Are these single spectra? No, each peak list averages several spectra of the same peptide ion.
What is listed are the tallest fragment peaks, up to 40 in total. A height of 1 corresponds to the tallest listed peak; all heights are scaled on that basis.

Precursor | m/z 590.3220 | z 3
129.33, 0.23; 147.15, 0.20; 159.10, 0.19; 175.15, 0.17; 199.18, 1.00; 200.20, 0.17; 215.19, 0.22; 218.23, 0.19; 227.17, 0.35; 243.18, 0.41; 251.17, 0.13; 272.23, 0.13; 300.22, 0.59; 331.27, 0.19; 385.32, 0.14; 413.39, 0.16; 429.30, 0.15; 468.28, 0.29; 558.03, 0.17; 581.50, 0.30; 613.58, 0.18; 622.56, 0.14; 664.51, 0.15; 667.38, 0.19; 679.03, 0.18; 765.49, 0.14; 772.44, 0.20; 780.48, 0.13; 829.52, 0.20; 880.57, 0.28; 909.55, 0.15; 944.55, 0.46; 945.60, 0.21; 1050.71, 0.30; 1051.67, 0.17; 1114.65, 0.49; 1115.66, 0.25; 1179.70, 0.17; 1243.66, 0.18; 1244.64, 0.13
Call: ILGELEGLDTM[Oxidation]LHLAK
P(correct): 99%
Mods: oxidation on M11; Share of listed intensity explained: 56%; Order taken from the database: G3-E4, G7-L8, T10-M11
Interpreted peaks:
ion	m/z
y(1)	147.15
a(2)	199.18
y(2)	218.23
b(2)	227.17
y(3)	331.27
a(4)	385.32
b(8)++ or b(4)	413.39
y(4)	468.28
y(10)++	558.03
y(5)	581.50
y(11)-H2O++	613.58
y(11)++	622.56
y(12)++	679.03
y(7)	829.52
y(8)	944.55
y(8) isotope	945.60
y(10)	1114.65
y(10) isotope	1115.66
y(11)	1243.66
y(11) isotope	1244.64

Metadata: Taxon: Zea mays. Fragmentation: HCD. MS2 resolution: low (0.5 m/z tolerance).